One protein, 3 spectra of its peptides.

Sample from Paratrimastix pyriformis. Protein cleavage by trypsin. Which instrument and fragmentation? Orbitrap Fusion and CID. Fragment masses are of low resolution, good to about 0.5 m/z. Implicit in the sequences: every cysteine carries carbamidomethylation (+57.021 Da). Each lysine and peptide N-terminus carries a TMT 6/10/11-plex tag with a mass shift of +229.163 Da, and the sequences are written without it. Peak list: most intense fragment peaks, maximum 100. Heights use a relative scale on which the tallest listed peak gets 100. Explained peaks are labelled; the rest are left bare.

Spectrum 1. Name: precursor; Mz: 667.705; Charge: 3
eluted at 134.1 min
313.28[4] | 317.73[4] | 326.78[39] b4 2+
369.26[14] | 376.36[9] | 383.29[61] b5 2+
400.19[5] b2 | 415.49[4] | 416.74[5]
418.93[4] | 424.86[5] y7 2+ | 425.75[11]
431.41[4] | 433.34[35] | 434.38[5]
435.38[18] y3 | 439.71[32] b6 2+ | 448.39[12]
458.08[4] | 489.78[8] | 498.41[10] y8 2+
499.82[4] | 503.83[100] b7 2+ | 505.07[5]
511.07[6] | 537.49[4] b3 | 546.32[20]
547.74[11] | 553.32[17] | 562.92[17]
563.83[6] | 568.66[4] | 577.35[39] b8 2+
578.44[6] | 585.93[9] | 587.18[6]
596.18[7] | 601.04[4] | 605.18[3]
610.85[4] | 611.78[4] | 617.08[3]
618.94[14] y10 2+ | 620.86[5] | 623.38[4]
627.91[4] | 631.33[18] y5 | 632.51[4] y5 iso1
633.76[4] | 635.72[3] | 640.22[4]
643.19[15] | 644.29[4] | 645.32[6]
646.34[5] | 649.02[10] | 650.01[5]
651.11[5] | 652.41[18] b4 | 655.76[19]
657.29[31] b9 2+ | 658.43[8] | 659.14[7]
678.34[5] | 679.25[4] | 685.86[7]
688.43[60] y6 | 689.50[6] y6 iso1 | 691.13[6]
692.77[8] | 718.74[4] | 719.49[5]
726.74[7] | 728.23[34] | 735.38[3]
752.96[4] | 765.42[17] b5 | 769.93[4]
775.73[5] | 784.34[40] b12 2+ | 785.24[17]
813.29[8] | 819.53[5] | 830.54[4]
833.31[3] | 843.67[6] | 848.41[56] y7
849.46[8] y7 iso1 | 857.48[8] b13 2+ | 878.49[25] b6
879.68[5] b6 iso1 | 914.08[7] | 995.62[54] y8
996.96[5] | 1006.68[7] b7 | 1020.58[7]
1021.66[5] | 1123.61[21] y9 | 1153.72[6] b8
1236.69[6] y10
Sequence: LGHDLLQFCGPVFLR
Probability: 99%

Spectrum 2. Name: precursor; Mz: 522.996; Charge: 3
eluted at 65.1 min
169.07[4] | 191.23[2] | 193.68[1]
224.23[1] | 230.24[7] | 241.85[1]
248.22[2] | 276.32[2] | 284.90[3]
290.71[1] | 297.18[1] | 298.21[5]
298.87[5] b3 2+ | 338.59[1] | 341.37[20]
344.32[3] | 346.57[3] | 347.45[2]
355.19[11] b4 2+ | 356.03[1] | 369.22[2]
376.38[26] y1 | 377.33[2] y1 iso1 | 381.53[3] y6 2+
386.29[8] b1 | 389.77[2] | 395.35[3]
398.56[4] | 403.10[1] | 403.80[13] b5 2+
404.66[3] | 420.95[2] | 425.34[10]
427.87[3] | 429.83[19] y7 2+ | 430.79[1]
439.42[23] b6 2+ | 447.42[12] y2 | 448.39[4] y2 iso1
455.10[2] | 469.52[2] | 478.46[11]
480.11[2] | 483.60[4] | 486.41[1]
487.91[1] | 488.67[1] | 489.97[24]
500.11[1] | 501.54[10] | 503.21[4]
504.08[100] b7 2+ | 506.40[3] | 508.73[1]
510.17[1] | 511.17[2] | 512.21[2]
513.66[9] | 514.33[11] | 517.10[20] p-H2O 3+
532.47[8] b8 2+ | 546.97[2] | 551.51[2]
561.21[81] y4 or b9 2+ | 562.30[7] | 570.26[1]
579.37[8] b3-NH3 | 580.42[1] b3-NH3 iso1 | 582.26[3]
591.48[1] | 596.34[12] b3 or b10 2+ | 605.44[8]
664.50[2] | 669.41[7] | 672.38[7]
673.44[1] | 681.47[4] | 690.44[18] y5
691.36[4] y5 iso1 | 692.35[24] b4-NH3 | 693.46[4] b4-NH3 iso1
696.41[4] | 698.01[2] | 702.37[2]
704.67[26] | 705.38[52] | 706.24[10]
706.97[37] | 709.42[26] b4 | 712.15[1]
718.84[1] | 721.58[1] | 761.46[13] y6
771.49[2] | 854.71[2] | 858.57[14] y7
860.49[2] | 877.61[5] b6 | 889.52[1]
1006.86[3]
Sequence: RPLLPAEGGAK
Probability: 99%

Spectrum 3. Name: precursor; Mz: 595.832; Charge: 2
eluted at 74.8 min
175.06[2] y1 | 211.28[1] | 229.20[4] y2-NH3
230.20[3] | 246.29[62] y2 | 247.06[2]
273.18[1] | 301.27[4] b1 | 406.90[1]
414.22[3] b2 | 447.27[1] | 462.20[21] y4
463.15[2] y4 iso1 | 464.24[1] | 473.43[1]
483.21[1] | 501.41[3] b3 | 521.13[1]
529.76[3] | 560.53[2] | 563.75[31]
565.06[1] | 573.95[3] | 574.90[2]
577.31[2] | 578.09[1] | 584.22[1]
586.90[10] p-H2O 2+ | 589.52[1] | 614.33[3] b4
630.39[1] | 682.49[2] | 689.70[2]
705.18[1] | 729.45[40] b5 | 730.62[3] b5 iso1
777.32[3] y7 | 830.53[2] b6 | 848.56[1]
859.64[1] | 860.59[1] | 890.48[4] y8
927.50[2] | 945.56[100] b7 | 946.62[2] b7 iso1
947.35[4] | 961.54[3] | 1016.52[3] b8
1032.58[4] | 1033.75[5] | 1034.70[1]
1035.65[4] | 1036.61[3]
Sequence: ALSLDTDAR
Probability: 99%

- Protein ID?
  Multidrug resistance-associated protein (PAPYR_4396, A0ABQ8UQM7).

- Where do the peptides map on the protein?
  LGHDLLQFCGPVFLR (93-107), ALSLDTDAR (166-174), RPLLPAEGGAK (758-768).

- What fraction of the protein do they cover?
  Coverage: 35 of 1485 residues, 2%.